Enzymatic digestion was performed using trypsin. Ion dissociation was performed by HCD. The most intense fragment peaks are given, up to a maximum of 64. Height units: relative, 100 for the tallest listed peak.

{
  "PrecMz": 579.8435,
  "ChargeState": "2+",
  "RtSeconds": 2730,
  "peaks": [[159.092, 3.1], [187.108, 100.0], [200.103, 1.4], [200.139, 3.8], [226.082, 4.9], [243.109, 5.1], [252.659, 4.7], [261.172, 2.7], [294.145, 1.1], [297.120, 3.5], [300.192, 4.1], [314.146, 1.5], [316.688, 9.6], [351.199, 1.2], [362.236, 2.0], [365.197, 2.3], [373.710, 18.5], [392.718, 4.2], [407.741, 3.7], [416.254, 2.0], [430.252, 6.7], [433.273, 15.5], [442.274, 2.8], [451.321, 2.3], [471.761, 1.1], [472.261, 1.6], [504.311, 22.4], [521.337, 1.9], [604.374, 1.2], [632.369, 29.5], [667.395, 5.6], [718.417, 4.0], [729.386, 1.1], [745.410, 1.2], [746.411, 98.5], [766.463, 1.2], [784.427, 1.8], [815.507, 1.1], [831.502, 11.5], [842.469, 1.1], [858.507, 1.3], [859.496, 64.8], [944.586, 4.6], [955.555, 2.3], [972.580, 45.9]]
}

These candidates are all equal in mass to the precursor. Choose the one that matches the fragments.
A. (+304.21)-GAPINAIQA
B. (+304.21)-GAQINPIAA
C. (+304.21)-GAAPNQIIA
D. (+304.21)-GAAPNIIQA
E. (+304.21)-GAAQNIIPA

E
Tally of matched b and y ions: 2 for A, 2 for B, 3 for C, 3 for D and 9 for E.

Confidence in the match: very strong
Ion assignments:
187.108,y2
746.411,b5
859.496,b6
972.580,b7
632.369,b4
504.311,b3
433.273,b2
831.502,a6
243.109,internal QN
944.586,a7
300.192,y3
718.417,a5
955.555,b7-NH3
362.236,b1
314.146,internal AQN
200.103,internal AQ
604.374,a4
842.469,b6-NH3
729.386,b5-NH3